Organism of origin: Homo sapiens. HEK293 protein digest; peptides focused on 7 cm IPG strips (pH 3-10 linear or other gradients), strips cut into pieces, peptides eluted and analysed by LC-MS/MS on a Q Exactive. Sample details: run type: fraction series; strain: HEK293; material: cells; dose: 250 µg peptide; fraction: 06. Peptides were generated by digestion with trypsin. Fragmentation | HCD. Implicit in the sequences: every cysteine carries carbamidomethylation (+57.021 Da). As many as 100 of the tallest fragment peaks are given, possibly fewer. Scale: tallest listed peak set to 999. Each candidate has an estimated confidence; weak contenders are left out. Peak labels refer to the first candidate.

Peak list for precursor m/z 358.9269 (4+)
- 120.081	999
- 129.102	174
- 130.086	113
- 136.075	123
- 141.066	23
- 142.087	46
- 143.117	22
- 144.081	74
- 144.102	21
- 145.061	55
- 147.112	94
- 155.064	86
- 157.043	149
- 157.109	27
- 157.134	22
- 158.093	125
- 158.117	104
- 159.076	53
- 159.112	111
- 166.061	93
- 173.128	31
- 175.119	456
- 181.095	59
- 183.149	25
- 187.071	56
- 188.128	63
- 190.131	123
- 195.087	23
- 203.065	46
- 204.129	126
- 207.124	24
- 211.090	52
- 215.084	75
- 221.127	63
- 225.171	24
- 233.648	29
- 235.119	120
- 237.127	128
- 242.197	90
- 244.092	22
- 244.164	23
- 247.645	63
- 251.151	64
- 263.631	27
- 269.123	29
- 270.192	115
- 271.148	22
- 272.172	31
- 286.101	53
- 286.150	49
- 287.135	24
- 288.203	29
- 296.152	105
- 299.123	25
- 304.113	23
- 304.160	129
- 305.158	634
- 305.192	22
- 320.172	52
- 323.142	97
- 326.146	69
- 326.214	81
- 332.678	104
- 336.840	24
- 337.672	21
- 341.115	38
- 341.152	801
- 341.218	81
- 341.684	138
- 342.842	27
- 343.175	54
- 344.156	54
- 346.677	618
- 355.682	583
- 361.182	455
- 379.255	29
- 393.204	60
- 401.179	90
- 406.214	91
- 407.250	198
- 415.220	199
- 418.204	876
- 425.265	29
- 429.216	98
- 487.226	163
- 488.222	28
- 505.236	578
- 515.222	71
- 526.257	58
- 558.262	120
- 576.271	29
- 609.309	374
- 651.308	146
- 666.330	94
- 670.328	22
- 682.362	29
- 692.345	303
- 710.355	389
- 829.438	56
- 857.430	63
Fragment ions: 120.081 is imm. F, 141.066 is int. AS-H2O, 145.061 is int. SG, 157.109 is y1-H2O+, 158.093 is y1-NH3+, 159.076 is int. AS, 175.119 is y1+, 181.095 is y3++, 187.071 is int. GE, 203.065 is int. SD, 204.129 is b3++, 242.197 is a2+, 244.092 is int. GGE, 247.645 is b4++, 251.151 is int. IH, 270.192 is b2+, 286.101 is int. SDT-H2O, 286.150 is y2-H2O+, 287.135 is y2-NH3+, 296.152 is b5-H2O++, 304.113 is int. SDT, 304.160 is y2+, 305.158 is b5++, 343.175 is y3-H2O+, 344.156 is y3-NH3+, 346.677 is b6-H2O++, 355.682 is b6++, 361.182 is y3+, 379.255 is a3+, 401.179 is y4-NH3+, 407.250 is b3+, 418.204 is y4+, 429.216 is b7++, 487.226 is y5-H2O+, 505.236 is y5+, 558.262 is y6-H2O+, 576.271 is y6+, 609.309 is b5+, 682.362 is a6+, 692.345 is b6-H2O+, 710.355 is b6+, 857.430 is b7+
Call: RIHSDTFASGGER - 99%
Mods: none; Molecular formula: C59H93N21O21; Mass error: -4.9 ppm; Matched intensity: 65%; Cleavages seen: 11 of 12; Taxon: Homo sapiens; Order not fixed by the main ion series: R1-I2